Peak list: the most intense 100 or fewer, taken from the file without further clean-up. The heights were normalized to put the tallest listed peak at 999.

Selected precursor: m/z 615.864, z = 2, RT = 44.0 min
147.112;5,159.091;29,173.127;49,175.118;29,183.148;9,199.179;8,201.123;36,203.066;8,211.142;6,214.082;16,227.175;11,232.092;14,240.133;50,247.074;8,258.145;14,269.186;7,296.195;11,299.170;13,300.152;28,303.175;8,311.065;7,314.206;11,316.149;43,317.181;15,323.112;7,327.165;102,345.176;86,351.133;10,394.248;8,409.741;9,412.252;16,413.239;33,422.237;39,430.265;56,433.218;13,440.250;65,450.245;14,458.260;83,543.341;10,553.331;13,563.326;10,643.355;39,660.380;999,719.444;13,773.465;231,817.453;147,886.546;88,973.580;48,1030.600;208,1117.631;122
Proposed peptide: LSGSLIPIFQR
P(correct): 99%
Also possible: nothing close
Mods: none
Formula: C57H95N15O15
Theoretical neutral mass: 1229.7132 Da
Share of listed intensity explained: 85%
Backbone bonds with an ion: 10 of 10
Measured neutral mass: 1229.713 Da
Stretches of unproven order: none
Ions assigned:
| m/z | ion |
|---|---|
| 173.127 | a(2) |
| 175.118 | y(1) |
| 183.148 | internal IP-CO |
| 199.179 | internal LI-CO |
| 201.123 | b(2) |
| 211.142 | internal IP |
| 214.082 | internal SGS-H2O |
| 227.175 | internal LI |
| 232.092 | internal SGS |
| 240.133 | b(3)-H2O |
| 258.145 | b(3) |
| 296.195 | internal SLI-H2O |
| 303.175 | y(2) |
| 314.206 | internal SLI |
| 317.181 | a(4) |
| 327.165 | b(4)-H2O |
| 345.176 | b(4) |
| 430.265 | a(5) |
| 433.218 | y(3)-NH3 |
| 440.250 | b(5)-H2O |
| 450.245 | y(3) |
| 458.260 | b(5) |
| 553.331 | b(6)-H2O |
| 563.326 | y(4) |
| 643.355 | y(5)-NH3 |
| 660.380 | y(5) |
| 773.465 | y(6) |
| 886.546 | y(7) |
| 973.580 | y(8) |
| 1030.600 | y(9) |
| 1117.631 | y(10) |

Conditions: The specimen is from Arabidopsis thaliana. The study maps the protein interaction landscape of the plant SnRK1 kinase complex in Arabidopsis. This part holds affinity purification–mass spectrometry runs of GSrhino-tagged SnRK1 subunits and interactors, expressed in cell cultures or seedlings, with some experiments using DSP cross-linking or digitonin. Protease for the digest: trypsin.